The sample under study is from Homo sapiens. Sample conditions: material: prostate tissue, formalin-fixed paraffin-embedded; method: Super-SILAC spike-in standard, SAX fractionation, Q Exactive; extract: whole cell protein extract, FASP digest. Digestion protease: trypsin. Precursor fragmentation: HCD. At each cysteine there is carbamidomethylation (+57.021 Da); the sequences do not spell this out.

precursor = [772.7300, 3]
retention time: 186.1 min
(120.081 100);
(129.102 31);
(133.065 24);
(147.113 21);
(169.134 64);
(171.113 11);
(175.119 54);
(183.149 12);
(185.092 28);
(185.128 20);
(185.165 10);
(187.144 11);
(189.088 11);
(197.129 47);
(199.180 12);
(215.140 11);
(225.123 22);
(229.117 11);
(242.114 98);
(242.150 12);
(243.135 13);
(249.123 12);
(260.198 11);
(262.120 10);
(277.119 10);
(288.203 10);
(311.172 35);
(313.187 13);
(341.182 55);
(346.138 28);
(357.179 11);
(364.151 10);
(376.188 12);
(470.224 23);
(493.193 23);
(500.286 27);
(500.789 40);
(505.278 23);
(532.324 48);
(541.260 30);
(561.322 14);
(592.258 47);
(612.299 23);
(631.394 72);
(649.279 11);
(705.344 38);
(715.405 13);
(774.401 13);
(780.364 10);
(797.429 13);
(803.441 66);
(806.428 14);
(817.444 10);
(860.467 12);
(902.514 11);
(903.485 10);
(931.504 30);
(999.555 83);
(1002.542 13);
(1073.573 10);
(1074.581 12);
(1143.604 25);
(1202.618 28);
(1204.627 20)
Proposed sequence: N(deam)TFEVIPVNSAGSPVGDVPFIR (99%)
Modifications: deamidation on N1
Monoisotopic mass: 2315.1798 Da
Precursor mass error: -5.0 ppm
Share of listed intensity explained: 62%
Backbone bonds with an ion: 11 of 21
Species: Homo sapiens
Observed mass: 2315.168 Da
Stretches of unproven order: N1-F3, P7-S13, G16-D17, P19-F20
Labelled peaks: 120.081 [Imm-F] | 169.134 [int. PV-CO] | 175.119 [y1] | 185.092 [int. SP] | 189.088 [a2] | 197.129 [int. PV] | 229.117 [int. EV] | 242.114 [int. GSP] | 249.123 [int. TF] | 277.119 [int. FE] | 288.203 [y2] | 311.172 [int. PVN] | 341.182 [int. GSPV] | 346.138 [b3-H2O] | 364.151 [b3] | 376.188 [int. FEV] | 493.193 [b4] | 500.286 [y9^2] | 532.324 [y4] | 592.258 [b5] | 631.394 [y5] | 705.344 [b6] | 797.429 [y16-H2O^2] | 803.441 [y7] | 806.428 [y16^2] | 902.514 [y8] | 999.555 [y9]